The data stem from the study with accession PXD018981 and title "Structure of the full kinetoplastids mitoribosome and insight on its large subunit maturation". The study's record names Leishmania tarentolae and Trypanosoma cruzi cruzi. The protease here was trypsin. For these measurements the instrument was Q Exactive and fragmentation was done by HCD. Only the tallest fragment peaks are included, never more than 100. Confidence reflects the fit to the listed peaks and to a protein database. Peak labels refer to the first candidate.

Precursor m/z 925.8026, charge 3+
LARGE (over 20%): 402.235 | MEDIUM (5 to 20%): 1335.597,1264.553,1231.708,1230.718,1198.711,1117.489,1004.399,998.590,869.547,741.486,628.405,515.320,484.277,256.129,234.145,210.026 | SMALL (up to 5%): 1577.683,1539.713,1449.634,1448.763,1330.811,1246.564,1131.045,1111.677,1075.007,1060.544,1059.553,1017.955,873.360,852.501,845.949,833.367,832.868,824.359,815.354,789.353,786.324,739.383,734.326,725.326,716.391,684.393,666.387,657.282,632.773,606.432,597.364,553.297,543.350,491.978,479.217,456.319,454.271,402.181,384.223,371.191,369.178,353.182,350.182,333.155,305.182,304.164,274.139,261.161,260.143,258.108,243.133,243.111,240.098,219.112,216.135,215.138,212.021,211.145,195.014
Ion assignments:
internal IP 211.145
internal IE-CO 215.138
y2-H2O 216.135
internal FA 219.112
y2 234.145
internal EQ-H2O 240.098
internal NQ 243.111
internal IE 243.133
internal PAS 256.129
internal EQ 258.108
b2 260.143
internal IF 261.161
y3 305.182
internal FAN 333.155
internal IEQ-H2O 353.182
internal IEQ 371.191
y4-H2O 384.223
y4 402.235
internal IEQL 484.277
y5 515.320
y6 628.405
b10++ 632.773
b5 657.282
b12++ 725.326
y7 741.486
b6 786.324
b13++ 789.353
b14-NH3++ 824.359
b14++ 832.868
b14++ M+1 833.367
y8 869.547
b7 873.360
y9 998.590
b8 1004.399
b17++ 1017.955
y10 1111.677
b9 1117.489
b19++ 1131.045
y11 1198.711
b10 1264.553
b11 1335.597
b12 1449.634
b13 1577.683
First choice: MKEMHESMIFANQSIEQLLIPASK 0.99
Modified residues: none
Calculated mass: 2774.3805 Da
Mass error: +2.0 ppm
Bond coverage: 19 of 23
From protein: A-kinase anchor protein 7-like phosphoesterase domain-containing protein (LtaPh_3207000, A0A640KNW8)
Organism: Leishmania tarentolae
Order taken from the database: M1-K2, E3-H5, S23-K24
Looks chimeric with: APAELKGASTHLDQGIVATEQHLVPSAFATLSPIVK, 4+, precursor 925.01. Ions: b4 369.178, y4 456.319, y5 543.350, y12 1230.718